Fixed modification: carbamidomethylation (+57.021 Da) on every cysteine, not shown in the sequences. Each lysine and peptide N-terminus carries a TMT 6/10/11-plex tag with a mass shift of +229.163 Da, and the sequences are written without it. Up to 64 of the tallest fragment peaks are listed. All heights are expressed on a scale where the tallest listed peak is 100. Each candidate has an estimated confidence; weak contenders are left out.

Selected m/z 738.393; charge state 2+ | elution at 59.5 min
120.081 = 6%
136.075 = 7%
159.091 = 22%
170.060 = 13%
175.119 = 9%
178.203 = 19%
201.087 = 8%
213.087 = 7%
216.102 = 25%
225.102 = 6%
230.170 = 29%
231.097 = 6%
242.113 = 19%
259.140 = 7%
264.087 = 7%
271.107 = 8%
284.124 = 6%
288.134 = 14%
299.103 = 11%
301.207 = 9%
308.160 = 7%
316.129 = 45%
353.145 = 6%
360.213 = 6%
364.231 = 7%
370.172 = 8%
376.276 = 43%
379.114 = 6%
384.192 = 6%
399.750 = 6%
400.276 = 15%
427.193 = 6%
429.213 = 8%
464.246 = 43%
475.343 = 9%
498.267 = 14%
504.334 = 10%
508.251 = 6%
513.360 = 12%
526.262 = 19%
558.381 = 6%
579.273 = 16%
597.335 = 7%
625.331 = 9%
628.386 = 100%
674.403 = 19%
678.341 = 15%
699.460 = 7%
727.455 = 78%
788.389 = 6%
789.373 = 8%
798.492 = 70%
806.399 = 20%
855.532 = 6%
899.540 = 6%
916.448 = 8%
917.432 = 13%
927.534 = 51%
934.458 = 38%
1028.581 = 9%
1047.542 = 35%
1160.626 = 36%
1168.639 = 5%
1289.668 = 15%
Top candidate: AVLDVAETGTEAA [high]
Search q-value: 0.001
Specificity: one end was not made by the enzyme
Marked peaks:
  301.207 b1+ +A
  400.276 b2+ +V
  513.360 b3+ +L
  628.386 b4+ +D
  727.455 b5+ +V
  798.492 b6+ +A
  927.534 b7+ +E
  1028.581 b8+ +T
  1168.639 b10-H2O+
  699.460 a5+
  899.540 a7+
  230.170 intact tag

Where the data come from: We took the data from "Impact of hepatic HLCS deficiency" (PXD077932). Sample source (organism): Mus musculus. Study of how liver-specific loss of the biotin ligase Hlcs, which removes all biotin-dependent carboxylation, changes the liver proteome. Livers of 24 h fasted Hlcs floxed mice injected with eGFP (control) or iCre virus were pooled in one TMT 10-plex set and fractionated into 24 fractions. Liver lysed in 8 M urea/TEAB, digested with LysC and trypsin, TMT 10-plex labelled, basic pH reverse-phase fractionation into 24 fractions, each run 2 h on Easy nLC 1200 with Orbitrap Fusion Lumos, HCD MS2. The sample: run type: fraction series; material: liver; genotype: Hlcs floxed; time: 24 h fasted; tmt mix: eGFP-injected control and iCre-injected Hlcs liver knockout; fraction: 22. enzyme=trypsin. Peptides were fragmented with HCD and the spectra were recorded on Orbitrap Fusion Lumos.